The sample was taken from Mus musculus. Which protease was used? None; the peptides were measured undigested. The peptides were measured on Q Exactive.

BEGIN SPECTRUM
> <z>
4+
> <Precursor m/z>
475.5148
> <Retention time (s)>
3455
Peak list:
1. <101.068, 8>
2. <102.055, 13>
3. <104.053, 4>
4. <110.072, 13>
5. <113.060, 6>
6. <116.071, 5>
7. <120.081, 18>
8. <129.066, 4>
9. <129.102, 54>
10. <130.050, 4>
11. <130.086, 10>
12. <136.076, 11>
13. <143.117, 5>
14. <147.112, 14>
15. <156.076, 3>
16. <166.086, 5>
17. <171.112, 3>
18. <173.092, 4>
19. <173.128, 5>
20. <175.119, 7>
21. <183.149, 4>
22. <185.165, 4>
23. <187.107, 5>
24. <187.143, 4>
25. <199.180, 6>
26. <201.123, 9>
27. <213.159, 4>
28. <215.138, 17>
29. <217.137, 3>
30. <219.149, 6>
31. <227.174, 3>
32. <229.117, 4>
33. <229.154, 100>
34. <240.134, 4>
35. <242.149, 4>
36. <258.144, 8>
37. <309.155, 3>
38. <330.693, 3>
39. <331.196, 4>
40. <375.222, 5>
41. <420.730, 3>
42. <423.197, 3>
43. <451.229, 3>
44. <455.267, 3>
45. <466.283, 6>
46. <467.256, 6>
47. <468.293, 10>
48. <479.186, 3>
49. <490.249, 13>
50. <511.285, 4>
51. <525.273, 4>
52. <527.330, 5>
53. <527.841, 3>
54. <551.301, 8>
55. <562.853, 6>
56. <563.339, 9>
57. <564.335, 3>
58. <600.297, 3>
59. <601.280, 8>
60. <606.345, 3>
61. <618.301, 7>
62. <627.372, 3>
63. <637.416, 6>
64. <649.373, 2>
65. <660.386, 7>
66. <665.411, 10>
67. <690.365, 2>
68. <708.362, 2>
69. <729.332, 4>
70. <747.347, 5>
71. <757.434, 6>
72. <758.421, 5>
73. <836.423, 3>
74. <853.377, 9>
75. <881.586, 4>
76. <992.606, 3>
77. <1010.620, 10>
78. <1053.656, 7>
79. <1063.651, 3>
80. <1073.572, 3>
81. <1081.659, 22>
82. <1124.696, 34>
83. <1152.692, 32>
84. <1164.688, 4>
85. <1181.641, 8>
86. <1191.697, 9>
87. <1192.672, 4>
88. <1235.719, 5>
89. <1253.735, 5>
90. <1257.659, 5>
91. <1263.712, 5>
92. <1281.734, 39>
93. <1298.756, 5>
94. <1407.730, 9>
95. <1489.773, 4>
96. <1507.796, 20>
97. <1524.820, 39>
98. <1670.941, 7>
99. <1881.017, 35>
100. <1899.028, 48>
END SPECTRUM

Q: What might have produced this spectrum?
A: GIRAKRAKEAAEQDVEK - 99%

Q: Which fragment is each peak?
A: 129.102 [y1-H2O+], 1899.028 [precursor+], 1524.820 [b14+], 1281.734 [b12+], 1124.696 [a11+], 1152.692 [b11+], 1081.659 [b10+], 1507.796 [b14-NH3+], 147.112 [y1+], 102.055 [E immonium], 490.249 [y4+], 1010.620 [b9+], 130.086 [y1-NH3+], 258.144 [y2-H2O+], 601.280 [y5-NH3+], 1053.656 [a10+], 375.222 [y3+], 747.347 [y6+], 1253.735 [a12+], 143.117 [a2+], 729.332 [y6-H2O+], 992.606 [b9-H2O+], 1063.651 [b10-H2O+], 171.112 [b2+], 600.297 [y5-H2O+]

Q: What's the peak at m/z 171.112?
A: That peak, m/z 171.112, is b2+: the first 2 residues (GI), charge 1+.

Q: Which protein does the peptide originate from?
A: Large ribosomal subunit protein eL13 (Rpl13, P47963), residues 193 to 209.